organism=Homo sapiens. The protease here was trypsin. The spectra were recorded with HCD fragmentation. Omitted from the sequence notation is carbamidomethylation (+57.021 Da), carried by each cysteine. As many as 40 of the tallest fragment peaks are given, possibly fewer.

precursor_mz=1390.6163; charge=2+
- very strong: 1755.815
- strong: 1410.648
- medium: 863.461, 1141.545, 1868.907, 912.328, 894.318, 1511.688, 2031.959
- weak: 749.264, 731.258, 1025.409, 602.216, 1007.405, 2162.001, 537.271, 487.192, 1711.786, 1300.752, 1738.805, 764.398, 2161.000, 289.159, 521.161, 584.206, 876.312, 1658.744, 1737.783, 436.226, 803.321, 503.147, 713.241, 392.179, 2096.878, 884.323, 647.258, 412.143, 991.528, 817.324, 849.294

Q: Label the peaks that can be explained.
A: 1755.815 -> y16 | 1410.648 -> y13 | 863.461 -> y8 | 1141.545 -> y10 | 1868.907 -> y17 | 912.328 -> b8 | 894.318 -> b8-H2O | 1511.688 -> y14 | 2031.959 -> y18 | 749.264 -> b7 | 731.258 -> b7-H2O | 1025.409 -> b9 | 602.216 -> b6-H2O | 1007.405 -> b9-H2O | 2162.001 -> y19 M+1 | 537.271 -> y5 | 1738.805 -> y16-NH3 | 764.398 -> y7 | 2161.000 -> y19 | 289.159 -> y3 | 521.161 -> b5 | 1658.744 -> y15 | 1737.783 -> y16-H2O | 436.226 -> y4 | 503.147 -> b5-H2O | 392.179 -> internal VEY | 647.258 -> internal PGDYDV

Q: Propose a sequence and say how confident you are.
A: DGSCTVEYIPFTPGDYDVNITFGGR - 0.99

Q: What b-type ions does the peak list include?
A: b5, b7, b8 and b9.

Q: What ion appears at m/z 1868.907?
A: m/z 1868.907 is labelled y17, which refers to the last 17 residues (IPFTPGDYDVNITFGGR), charge 1+.

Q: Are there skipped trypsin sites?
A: No.